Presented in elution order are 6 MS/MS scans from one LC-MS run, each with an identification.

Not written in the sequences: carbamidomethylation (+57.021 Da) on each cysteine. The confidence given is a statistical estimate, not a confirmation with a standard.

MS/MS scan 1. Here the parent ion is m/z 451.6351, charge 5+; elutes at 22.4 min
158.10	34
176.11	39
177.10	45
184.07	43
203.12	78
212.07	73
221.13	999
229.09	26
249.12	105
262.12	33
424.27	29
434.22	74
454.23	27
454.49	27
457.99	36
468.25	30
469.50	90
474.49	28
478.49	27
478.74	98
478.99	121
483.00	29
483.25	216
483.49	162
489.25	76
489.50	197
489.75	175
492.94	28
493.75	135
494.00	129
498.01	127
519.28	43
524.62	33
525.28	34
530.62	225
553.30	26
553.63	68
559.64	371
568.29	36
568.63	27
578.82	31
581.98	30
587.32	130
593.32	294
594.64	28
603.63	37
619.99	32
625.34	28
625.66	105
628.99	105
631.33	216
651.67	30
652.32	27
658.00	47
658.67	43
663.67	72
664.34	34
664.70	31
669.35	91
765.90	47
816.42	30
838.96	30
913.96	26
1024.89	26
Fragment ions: y4 at 434.22; y9^2 at 553.30; y13^3 at 530.62; y14^2 at 838.96; y14^3 at 559.64; y15^3 at 593.32; y16^3 at 631.33; y17^3 at 669.35; b2 at 249.12; a2 at 221.13; int NN at 229.09; int FN at 262.12
Interpretation: TFNNTSNLRTHQRIHTGEK - highly likely, 90%
Error: +1.3 ppm
Cleavages seen: 7 of 18

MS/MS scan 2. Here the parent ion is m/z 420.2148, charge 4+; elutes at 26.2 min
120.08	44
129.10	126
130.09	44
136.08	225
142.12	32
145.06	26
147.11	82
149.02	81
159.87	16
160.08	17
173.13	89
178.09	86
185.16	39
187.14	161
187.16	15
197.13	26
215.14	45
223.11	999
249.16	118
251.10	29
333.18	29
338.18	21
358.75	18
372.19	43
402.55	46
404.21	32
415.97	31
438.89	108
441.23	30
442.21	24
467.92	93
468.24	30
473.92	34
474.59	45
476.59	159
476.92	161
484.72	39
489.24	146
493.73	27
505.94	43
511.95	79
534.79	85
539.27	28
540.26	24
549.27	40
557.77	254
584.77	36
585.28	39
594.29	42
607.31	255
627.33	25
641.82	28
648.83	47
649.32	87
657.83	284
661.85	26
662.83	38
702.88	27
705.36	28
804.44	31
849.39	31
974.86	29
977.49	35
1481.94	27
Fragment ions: y1 at 147.11; y3 at 333.18; y8 at 977.49; y8^2 at 489.24; y9^2 at 557.77; y9^3 at 372.19; y10^2 at 607.31; y11^2 at 657.83; y11^3 at 438.89; y12^3 at 476.59; b2 at 251.10; y1-H2O at 129.10; y1-NH3 at 130.09; y9-NH3^2 at 549.27; y11-H2O^2 at 648.83; y11-NH3^2 at 649.32; y12-H2O^2 at 705.36; a2 at 223.11; int SG at 145.06; int LT-CO at 187.14; int LT-H2O at 197.13; int LT at 215.14; int TVH at 338.18; immonium Y at 136.08; y12^3 iso1 at 476.92
Interpretation: SYLTVHYRTHSGEK - almost certain, 99%
Error: +1.8 ppm
Cleavages seen: 7 of 13

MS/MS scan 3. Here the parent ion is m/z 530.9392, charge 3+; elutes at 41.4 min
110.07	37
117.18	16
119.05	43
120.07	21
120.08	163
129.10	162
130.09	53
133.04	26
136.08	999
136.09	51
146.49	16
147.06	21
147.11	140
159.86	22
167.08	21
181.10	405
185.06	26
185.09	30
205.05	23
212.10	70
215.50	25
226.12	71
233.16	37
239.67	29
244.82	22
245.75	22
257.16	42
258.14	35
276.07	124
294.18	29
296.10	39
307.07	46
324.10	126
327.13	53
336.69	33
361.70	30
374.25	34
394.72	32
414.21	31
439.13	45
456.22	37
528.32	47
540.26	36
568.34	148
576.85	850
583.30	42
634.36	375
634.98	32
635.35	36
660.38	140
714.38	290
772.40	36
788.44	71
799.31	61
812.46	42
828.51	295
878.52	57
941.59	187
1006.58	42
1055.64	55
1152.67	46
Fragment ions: y1 at 147.11; y7 at 828.51; y8 at 941.59; y9 at 1055.64; y9^2 at 528.32; y10^2 at 576.85; y11^2 at 634.36; y12^2 at 714.38; b2 at 324.10; b3 at 439.13; y1-H2O at 129.10; y1-NH3 at 130.09; y2-H2O at 257.16; y2-NH3 at 258.14; y10-NH3^2 at 568.34; a2 at 296.10; int PN at 212.10; int CD at 276.07; int DPN at 327.13; immonium C(cam) at 133.04; immonium Y at 136.08
Interpretation: YCDPNLGLRVQQK - almost certain, 99%
Error: -1.7 ppm
Cleavages seen: 7 of 12

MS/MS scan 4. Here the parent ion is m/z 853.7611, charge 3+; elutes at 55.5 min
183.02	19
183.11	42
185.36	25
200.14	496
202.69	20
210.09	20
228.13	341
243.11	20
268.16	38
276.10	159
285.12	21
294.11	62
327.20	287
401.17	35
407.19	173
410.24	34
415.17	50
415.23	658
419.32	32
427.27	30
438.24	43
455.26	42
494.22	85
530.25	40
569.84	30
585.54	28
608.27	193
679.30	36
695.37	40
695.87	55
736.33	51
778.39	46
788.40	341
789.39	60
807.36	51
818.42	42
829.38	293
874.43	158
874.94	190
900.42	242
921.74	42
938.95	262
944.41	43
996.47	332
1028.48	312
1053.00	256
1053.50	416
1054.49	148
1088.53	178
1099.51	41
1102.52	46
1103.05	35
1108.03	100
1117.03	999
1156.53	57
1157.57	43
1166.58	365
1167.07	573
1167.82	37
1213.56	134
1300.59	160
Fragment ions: y14^2 at 695.37; y16^2 at 788.40; y18^2 at 874.43; y19^2 at 938.95; y20^2 at 996.47; y21^2 at 1053.00; y22^2 at 1088.53; y23^2 at 1117.03; y24^2 at 1166.58; b2 at 228.13; b3 at 327.20; b5 at 455.26; y23-H2O^2 at 1108.03; y24-H2O^2 at 1157.57; b5-NH3 at 438.24; a2 at 200.14; a5 at 427.27; y14^2 iso1 at 695.87; y18^2 iso1 at 874.94; y21^2 iso1 at 1053.50; y24^2 iso1 at 1167.07
Interpretation: NLVGALDEGDGESAAGSGGGRWRLSK - highly likely, 90%
Error: +5.5 ppm
Cleavages seen: 9 of 25

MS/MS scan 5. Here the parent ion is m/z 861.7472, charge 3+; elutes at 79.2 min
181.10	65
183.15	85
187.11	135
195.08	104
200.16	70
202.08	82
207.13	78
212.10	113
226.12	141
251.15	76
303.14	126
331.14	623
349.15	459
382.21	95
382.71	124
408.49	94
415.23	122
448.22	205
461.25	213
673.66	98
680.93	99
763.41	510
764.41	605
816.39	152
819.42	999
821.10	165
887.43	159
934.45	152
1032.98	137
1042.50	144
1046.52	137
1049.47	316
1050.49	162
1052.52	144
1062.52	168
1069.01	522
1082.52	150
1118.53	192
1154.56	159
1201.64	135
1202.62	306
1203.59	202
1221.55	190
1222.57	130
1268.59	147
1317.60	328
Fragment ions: y3 at 461.25; y6 at 819.42; y7 at 934.45; y8 at 1049.47; y17^2 at 1032.98; b2 at 202.08; b3 at 349.15; b4 at 448.22; b11 at 1221.55; b3-H2O at 331.14; b12-NH3 at 1317.60; b15-H2O^2 at 816.39; int PN at 212.10
Interpretation: (carb)-ASFVASENRTDISLDDPNFWQK - highly likely, 90%
Error: +6.2 ppm
Cleavages seen: 9 of 21

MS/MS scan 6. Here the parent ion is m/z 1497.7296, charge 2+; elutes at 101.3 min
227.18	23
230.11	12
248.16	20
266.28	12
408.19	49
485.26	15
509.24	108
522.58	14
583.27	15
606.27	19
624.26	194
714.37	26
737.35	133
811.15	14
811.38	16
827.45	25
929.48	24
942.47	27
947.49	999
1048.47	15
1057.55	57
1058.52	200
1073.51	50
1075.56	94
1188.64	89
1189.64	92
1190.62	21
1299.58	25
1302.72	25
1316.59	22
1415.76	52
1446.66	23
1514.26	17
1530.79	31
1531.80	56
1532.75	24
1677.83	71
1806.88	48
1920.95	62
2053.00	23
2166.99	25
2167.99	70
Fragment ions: y2 at 248.16; y3 at 408.19; y4 at 509.24; y5 at 624.26; y6 at 737.35; y8 at 947.49; y9 at 1075.56; y10 at 1188.64; y12 at 1415.76; y13 at 1530.79; y14 at 1677.83; y15 at 1806.88; y16 at 1920.95; y18 at 2166.99; b2 at 227.18; b4 at 485.26; b6 at 714.37; b7 at 827.45; b8 at 942.47; b9 at 1073.51; b11 at 1316.59; y5-H2O at 606.27; y8-H2O at 929.48; y9-H2O at 1057.55; y9-NH3 at 1058.52; b11-NH3 at 1299.58; b12-NH3 at 1446.66; int TQ at 230.11; y10 iso1 at 1189.64; y13 iso1 at 1531.80; y18 iso1 at 2167.99
Interpretation: LLEETQLDMNEFDNLLQPIIDTCTK via the M+1 peak - highly likely, 90%
Cleavages seen: 18 of 24

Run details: Organism(s): Homo sapiens. Recorded for this sample: strain: U2OS; extract: His10-SUMO-2 conjugate purification (denaturing). Proteolysis was carried out with trypsin. Fragmentation technique: HCD.